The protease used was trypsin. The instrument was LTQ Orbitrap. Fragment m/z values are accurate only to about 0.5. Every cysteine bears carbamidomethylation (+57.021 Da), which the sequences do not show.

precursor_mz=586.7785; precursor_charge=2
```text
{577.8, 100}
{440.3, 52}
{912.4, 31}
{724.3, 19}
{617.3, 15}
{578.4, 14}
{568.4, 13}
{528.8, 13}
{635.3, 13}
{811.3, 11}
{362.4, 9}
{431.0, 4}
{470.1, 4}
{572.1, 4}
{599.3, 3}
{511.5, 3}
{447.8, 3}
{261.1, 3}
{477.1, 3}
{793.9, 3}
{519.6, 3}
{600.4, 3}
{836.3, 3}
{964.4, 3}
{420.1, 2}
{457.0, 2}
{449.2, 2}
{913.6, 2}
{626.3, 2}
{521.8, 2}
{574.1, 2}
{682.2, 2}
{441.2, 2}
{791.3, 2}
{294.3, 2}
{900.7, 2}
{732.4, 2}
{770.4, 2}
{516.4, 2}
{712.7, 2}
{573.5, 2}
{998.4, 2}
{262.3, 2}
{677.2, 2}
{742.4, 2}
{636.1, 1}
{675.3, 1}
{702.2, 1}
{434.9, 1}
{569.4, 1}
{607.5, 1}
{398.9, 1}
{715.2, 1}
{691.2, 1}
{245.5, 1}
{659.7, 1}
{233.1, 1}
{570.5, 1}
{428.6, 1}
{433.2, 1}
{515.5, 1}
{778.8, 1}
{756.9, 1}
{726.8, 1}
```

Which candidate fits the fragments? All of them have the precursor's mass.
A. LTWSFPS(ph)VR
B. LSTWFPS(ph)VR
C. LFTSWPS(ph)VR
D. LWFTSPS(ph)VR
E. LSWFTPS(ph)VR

Candidate C.

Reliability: 99%
Annotation: 577.8 -> p-H2O²⁺ | 440.3 -> y4-H3PO4 | 912.4 -> y7 | 724.3 -> y5 | 617.3 -> b5-H2O | 635.3 -> b5 | 811.3 -> y6 | 362.4 -> b3 | 447.8 -> y7-H2O²⁺ | 261.1 -> b2 | 449.2 -> b4 | 913.6 -> y7 13C | 626.3 -> y5-H3PO4 | 636.1 -> b5 13C